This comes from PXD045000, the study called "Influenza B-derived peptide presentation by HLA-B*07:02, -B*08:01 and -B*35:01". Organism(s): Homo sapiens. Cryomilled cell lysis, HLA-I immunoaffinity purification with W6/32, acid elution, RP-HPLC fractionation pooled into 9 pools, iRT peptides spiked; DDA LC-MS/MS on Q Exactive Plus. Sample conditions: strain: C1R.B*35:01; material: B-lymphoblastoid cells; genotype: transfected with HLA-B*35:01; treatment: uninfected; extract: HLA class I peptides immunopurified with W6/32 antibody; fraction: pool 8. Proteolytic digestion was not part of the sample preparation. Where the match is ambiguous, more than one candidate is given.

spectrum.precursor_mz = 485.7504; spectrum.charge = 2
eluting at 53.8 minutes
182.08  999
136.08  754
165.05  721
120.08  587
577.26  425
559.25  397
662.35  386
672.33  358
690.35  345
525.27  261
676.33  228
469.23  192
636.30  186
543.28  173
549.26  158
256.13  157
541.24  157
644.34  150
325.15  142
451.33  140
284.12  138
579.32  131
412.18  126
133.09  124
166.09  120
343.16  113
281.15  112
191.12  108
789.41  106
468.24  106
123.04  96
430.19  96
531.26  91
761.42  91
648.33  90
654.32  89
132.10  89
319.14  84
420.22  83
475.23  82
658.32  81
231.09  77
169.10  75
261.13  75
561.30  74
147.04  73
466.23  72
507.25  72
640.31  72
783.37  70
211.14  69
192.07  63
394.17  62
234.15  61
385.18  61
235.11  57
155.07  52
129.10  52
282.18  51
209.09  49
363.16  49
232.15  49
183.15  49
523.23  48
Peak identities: 182.08 [y1] | 281.15 [y2] | 211.14 [b2] | 282.18 [b3] | 543.28 [b6] | 690.35 [b7] | 789.41 [b8] | 525.27 [b6-H2O] | 672.33 [b7-H2O] | 183.15 [a2] | 662.35 [a7] | 761.42 [a8] | 256.13 [PAS internal] | 343.16 [PASS internal] | 430.19 [PASSS internal] | 577.26 [PASSSF internal] | 120.08 [imm. F] | 136.08 [imm. Y]
Peptide: IPASSSFVY (confidence 0.99)
Modifications: none; Elemental formula: C46H67N9O14; Calculated monoisotopic mass: 969.4807 Da; Bond coverage: 5 of 8; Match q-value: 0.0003; Source protein: Gigaxonin (GAN, Q9H2C0); Location: 512-520; Measured neutral mass: 969.486 Da